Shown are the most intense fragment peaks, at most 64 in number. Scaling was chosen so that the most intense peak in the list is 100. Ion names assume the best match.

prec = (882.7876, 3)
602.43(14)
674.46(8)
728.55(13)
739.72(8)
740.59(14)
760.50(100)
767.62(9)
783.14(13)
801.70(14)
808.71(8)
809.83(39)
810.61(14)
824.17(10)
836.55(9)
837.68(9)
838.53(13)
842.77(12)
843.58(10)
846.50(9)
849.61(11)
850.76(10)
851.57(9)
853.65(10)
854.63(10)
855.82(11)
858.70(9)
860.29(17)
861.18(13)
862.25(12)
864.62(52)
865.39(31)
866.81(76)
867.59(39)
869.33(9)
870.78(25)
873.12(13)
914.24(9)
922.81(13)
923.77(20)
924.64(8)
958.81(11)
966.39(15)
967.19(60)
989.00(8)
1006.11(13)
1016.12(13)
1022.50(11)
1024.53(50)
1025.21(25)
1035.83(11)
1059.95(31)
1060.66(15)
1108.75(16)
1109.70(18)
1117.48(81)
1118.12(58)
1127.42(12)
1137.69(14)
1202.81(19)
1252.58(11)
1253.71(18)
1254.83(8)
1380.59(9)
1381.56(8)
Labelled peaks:
- 728.55: y(8)
- 674.46: y(15) 2+
- 760.50: y(17) 2+ +N(+0.98)G
- 809.83: y(18) 2+ +V
- 866.81: y(19) 2+ +N
- 923.77: y(20) 2+ +L
- 967.19: y(21) 2+ +S
- 1024.53: y(22) 2+ +D
- 1059.95: y(23) 2+ +A
- 1117.48: y(24) 2+ +D
- 1202.81: y(26) 2+ +GI
- 1127.42: b(11)
Hits: {"ELGIDADSLNVN(+0.98)GGAIALGHPLGASGAR": "high, 90%"}
Modifications: deamidation on N12 | Calculated mass: 2645.3409 Da | Mass error: +0.0 ppm | Share of listed intensity explained: 40% | Bond coverage: 11 of 27 | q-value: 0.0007 | Measured neutral mass: 2645.341 Da

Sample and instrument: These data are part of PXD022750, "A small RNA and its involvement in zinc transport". Origin (species): Haloferax volcanii. Recorded for this sample: strain: H66; genotype: wild type; material: cells; extract: cytosolic fraction; medium: Hv-Ca medium with uracil; time: exponential phase (OD650 0.6-0.74). Protease: trypsin. How were the spectra acquired? On LTQ Orbitrap Velos, using CID. Fragment masses are of low resolution, good to about 0.5 m/z.